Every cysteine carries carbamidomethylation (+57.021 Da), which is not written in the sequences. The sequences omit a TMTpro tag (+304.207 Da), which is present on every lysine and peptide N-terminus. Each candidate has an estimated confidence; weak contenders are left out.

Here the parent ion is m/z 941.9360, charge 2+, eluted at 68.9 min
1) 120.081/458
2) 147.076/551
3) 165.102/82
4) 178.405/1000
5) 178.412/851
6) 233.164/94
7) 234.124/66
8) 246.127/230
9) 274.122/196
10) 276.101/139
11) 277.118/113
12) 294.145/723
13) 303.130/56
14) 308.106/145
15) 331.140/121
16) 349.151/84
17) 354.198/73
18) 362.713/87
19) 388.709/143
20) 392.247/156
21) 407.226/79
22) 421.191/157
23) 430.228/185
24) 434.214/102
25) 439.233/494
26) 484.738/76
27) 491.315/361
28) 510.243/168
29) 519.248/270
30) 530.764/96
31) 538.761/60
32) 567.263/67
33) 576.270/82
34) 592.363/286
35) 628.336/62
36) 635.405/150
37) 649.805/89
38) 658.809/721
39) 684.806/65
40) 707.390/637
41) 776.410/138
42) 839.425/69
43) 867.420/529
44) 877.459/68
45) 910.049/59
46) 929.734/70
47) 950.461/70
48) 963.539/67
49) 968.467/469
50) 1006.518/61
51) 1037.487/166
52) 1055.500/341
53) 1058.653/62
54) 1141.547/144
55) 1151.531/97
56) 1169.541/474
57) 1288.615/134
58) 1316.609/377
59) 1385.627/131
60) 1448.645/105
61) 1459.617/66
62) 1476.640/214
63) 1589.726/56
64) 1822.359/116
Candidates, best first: {"SVTDCTSNFCLFQ": "almost certain"}
Calculated mass: 1881.8562 Da; Precursor mass error: +0.7 ppm; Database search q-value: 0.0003; Measured neutral mass: 1881.857 Da
Interpreted peaks:
1) 120.081/458 [immonium F]
2) 147.076/551 [y1]
3) 165.102/82 [n/a]
4) 178.405/1000 [n/a]
5) 178.412/851 [n/a]
6) 233.164/94 [n/a]
7) 234.124/66 [n/a]
8) 246.127/230 [internal CL-CO]
9) 274.122/196 [internal CL]
10) 276.101/139 [n/a]
11) 277.118/113 [y2-NH3]
12) 294.145/723 [y2]
13) 303.130/56 [internal TSN]
14) 308.106/145 [internal FC]
15) 331.140/121 [internal SNF-H2O]
16) 349.151/84 [internal SNF]
17) 354.198/73 [n/a]
18) 362.713/87 [n/a]
19) 388.709/143 [n/a]
20) 392.247/156 [b1]
21) 407.226/79 [y3]
22) 421.191/157 [internal FCL]
23) 430.228/185 [n/a]
24) 434.214/102 [n/a]
25) 439.233/494 [n/a]
26) 484.738/76 [n/a]
27) 491.315/361 [b2]
28) 510.243/168 [n/a]
29) 519.248/270 [n/a]
30) 530.764/96 [n/a]
31) 538.761/60 [n/a]
32) 567.263/67 [y4]
33) 576.270/82 [n/a]
34) 592.363/286 [b3]
35) 628.336/62 [n/a]
36) 635.405/150 [n/a]
37) 649.805/89 [n/a]
38) 658.809/721 [n/a]
39) 684.806/65 [n/a]
40) 707.390/637 [b4]
41) 776.410/138 [n/a]
42) 839.425/69 [a5]
43) 867.420/529 [b5]
44) 877.459/68 [n/a]
45) 910.049/59 [n/a]
46) 929.734/70 [n/a]
47) 950.461/70 [b6-H2O]
48) 963.539/67 [n/a]
49) 968.467/469 [b6]
50) 1006.518/61 [n/a]
51) 1037.487/166 [b7-H2O]
52) 1055.500/341 [b7]
53) 1058.653/62 [n/a]
54) 1141.547/144 [a8]
55) 1151.531/97 [b8-H2O]
56) 1169.541/474 [b8]
57) 1288.615/134 [a9]
58) 1316.609/377 [b9]
59) 1385.627/131 [n/a]
60) 1448.645/105 [a10]
61) 1459.617/66 [b10-NH3]
62) 1476.640/214 [b10]
63) 1589.726/56 [b11]
64) 1822.359/116 [n/a]

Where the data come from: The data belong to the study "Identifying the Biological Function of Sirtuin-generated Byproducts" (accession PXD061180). Species: Homo sapiens. Sample details: strain: HCT116; material: cell lysate; extract: soluble fraction after 48-58 °C heat gradient; multiplexed treatments: water control, O-acetyl-ADP-ribose, ADP-ribose, nicotinamide, NAD, AMP (1 mM each). The digest was prepared with trypsin. Spectra were acquired by HCD fragmentation; the instrument was Orbitrap Fusion Lumos.